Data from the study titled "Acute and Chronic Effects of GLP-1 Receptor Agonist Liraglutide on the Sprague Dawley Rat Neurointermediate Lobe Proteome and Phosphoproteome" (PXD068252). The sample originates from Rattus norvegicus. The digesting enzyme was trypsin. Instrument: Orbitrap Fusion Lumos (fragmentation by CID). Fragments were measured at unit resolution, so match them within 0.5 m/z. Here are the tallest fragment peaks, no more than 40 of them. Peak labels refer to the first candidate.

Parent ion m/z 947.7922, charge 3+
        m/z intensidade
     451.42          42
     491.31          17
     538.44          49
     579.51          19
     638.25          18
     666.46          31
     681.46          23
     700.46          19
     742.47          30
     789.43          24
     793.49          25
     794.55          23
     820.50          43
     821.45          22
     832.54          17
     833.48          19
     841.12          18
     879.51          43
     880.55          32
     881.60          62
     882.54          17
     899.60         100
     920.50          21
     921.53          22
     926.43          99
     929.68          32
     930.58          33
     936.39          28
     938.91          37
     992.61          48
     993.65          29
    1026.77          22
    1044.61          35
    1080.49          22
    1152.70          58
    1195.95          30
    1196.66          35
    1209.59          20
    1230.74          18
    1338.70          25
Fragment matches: {"451.42": "y1", "538.44": "y2", "666.46": "y3", "794.55": "y4", "881.60": "y5", "1044.61": "y6", "793.49": "b4", "1080.49": "b7", "1209.59": "b8", "1338.70": "b9", "899.60": "b13++", "1152.70": "b17++", "882.54": "y5 M+1"}
Sequences that fit: {"(tmtpro)-EDIMSSLEESENEYSQQSK(tmtpro)": "99%"}
PTMs: a TMTpro tag on the N-terminus and a TMTpro tag on K19; Bond coverage: 10 of 18; Stretches of unproven order: E1-M4, S5-L7, S10-E13